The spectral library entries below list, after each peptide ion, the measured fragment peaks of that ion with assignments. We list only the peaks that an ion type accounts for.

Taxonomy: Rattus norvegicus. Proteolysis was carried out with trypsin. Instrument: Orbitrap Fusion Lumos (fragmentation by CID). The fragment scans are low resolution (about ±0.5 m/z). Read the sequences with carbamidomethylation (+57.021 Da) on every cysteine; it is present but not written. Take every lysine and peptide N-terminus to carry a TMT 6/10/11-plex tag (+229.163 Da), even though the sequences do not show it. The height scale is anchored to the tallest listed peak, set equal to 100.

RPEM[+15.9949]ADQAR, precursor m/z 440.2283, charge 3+
```
m/z=374.22, relInt=4.12, ann=y3
m/z=418.98, relInt=100.00, ann=y7++
m/z=434.29, relInt=3.02, ann=prec-H2O+++
m/z=473.35, relInt=7.30, ann=b6++
m/z=572.97, relInt=2.24, ann=b8++
```
Reliability: secure

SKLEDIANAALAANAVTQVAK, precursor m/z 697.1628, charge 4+
```
m/z=376.31, relInt=40.14, ann=y1
m/z=447.26, relInt=100.00, ann=y2
m/z=448.30, relInt=10.58, ann=y2 isotope
m/z=546.43, relInt=15.73, ann=y3
m/z=674.58, relInt=30.24, ann=b2 or y4
m/z=736.52, relInt=10.09, ann=b10++
m/z=775.46, relInt=35.78, ann=y5
m/z=828.71, relInt=15.05, ann=b12++
m/z=864.03, relInt=14.32, ann=b13++
m/z=921.31, relInt=10.05, ann=b14++
m/z=1006.31, relInt=22.68, ann=b16++
```
Reliability: secure

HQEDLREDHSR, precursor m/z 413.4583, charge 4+
```
m/z=184.22, relInt=8.00, ann=b1++
m/z=248.26, relInt=13.10, ann=b2++
m/z=262.16, relInt=4.50, ann=y2
m/z=304.96, relInt=21.50, ann=y7+++
m/z=312.80, relInt=13.71, ann=b3++
m/z=339.21, relInt=6.40, ann=a1
m/z=367.22, relInt=45.90, ann=b1
m/z=368.20, relInt=6.02, ann=b1 isotope
m/z=370.28, relInt=60.94, ann=b4++
m/z=399.20, relInt=35.57, ann=y3
m/z=447.92, relInt=14.65, ann=y7-H2O++
m/z=456.85, relInt=100.00, ann=y7++
m/z=514.34, relInt=32.84, ann=y4 or y8++
m/z=578.92, relInt=19.07, ann=y9++
m/z=642.99, relInt=10.84, ann=y10++
m/z=739.33, relInt=5.55, ann=b4
```
Reliability: secure

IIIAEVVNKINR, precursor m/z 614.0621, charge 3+
```
m/z=536.40, relInt=84.84, ann=y7++
m/z=608.34, relInt=100.00, ann=prec-H2O+++
m/z=769.53, relInt=60.52, ann=b5
```
Reliability: probable

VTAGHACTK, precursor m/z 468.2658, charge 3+
```
m/z=348.10, relInt=100.00, ann=b5++
m/z=376.23, relInt=9.30, ann=y1
m/z=383.73, relInt=62.25, ann=b6++
m/z=452.18, relInt=22.66, ann=y6++
m/z=462.27, relInt=95.56, ann=prec-H2O+++
m/z=477.25, relInt=35.47, ann=y2
m/z=558.32, relInt=44.14, ann=b4
m/z=637.32, relInt=80.18, ann=y3
m/z=638.29, relInt=15.72, ann=y3 isotope
m/z=695.36, relInt=22.37, ann=b5
m/z=708.30, relInt=36.24, ann=y4
m/z=709.30, relInt=8.51, ann=y4 isotope
```
Reliability: secure